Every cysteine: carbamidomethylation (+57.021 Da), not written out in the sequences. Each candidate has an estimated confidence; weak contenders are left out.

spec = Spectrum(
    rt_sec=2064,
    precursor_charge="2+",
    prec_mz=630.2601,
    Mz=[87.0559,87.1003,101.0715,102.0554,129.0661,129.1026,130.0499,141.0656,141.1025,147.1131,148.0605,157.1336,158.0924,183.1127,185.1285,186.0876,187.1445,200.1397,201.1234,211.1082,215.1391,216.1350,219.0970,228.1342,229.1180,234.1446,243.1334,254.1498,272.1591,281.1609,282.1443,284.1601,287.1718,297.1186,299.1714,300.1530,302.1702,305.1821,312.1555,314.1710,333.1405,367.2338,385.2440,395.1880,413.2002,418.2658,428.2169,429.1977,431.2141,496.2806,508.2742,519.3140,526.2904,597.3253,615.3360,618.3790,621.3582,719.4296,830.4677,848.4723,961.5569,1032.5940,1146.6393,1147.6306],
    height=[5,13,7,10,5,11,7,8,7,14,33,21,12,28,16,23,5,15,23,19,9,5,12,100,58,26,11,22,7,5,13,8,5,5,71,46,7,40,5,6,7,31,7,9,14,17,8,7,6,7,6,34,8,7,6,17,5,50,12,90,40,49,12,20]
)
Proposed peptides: {"EGQNLDFVGGAE with an aluminium ion in place of three protons (+23.958 Da); the site is not settled": "toss-up, 40%"}
Assigned peaks: y1 at 148.06, y2 at 219.10, y4 at 333.14, y1-H2O at 130.05, b3-H2O at 297.12, a1 at 102.06, immonium N at 87.06, immonium Q at 101.07

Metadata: Sample conditions: method: data-dependent acquisition. Proteolysis was carried out with trypsin. MS2 fragmentation method: HCD.